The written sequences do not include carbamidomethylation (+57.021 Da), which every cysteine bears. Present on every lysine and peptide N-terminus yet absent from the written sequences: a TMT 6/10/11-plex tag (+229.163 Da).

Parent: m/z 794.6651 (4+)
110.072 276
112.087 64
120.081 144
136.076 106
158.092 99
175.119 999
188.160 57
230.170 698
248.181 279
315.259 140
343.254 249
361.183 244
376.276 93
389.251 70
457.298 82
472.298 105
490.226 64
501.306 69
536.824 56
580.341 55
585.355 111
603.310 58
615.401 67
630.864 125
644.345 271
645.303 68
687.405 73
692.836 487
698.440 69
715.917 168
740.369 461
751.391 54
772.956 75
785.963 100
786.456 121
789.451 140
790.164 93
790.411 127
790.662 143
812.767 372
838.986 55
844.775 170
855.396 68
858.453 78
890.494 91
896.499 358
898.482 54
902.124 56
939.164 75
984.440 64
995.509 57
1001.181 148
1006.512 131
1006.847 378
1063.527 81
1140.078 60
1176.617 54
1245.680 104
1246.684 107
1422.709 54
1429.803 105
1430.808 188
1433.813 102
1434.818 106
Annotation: 175.12 y1 | 230.17 cleaved tag | 692.84 y11++ | 740.37 y6 | 812.77 b18+++ | 896.50 b13++ | 110.07 imm H | 644.35 b4 | 343.25 b1 | 361.18 y3 | 844.78 y20+++ | 715.92 b10++ | 1001.18 b23+++ | 120.08 imm F | 790.66 p-NH3++++ isotope | 789.45 b11++ | 315.26 a1 | 790.41 p-NH3++++ | 630.86 b8++ | 472.30 b2 | 158.09 y1-NH3 | 790.16 p-H2O++++ | 858.45 b19+++ | 939.16 b21+++ | 687.41 b9++ | 501.31 b5++ | 855.40 y7 | 984.44 y8 | 490.23 y4 | 112.09 imm R-NH3 | 603.31 y5 | 902.12 y22+++ | 536.82 b6++ | 580.34 b7++ | 838.99 b12++
Top candidate: LEGDKASTLGFVDLMREDHIEADR
Est. probability: 0.99
Runners-up: none close
Modified residues: only the fixed ones
Mass error: -2.3 ppm
Share of listed intensity explained: 69%
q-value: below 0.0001
Observed mass: 3174.631 Da

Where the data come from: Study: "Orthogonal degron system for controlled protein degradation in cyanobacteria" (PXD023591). Source species: Synechococcus elongatus PCC 7942 = FACHB-805. Digestion of the proteins employed trypsin.